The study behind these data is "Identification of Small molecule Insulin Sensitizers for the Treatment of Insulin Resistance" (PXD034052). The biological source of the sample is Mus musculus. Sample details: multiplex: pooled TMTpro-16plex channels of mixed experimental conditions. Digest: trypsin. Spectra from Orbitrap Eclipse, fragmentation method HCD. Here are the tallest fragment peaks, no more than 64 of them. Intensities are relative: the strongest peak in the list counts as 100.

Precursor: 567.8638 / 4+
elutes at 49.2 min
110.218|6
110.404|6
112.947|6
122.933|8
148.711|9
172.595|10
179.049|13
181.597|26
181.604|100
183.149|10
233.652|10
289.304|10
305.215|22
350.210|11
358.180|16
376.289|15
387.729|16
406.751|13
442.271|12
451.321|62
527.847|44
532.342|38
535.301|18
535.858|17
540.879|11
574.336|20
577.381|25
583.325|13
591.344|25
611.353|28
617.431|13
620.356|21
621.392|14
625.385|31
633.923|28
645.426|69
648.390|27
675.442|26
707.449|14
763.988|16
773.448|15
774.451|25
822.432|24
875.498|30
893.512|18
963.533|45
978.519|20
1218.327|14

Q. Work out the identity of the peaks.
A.
305.215	intact tag
358.180	int(PIM(+15.99))
376.289	a1
451.321	y1
527.847	y4²⁺
532.342	b2
577.381	y5²⁺
617.431	a3
633.923	y6²⁺
645.426	b3
763.988	y8²⁺

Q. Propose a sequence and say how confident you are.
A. (+304.21)-VQIPIM(+15.99)LVGNK(+304.21)K(+304.21), 0.99

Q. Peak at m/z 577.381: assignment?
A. What appears at m/z 577.381 is y5²⁺, namely the last 5 residues (VGNKK), charge 2+.

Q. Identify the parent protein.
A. GTP-binding protein Rheb (Rheb, Q921J2), residues 110 to 121.

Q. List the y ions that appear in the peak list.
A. y1, y4, y5, y6 and y8.

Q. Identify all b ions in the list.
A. b2 and b3.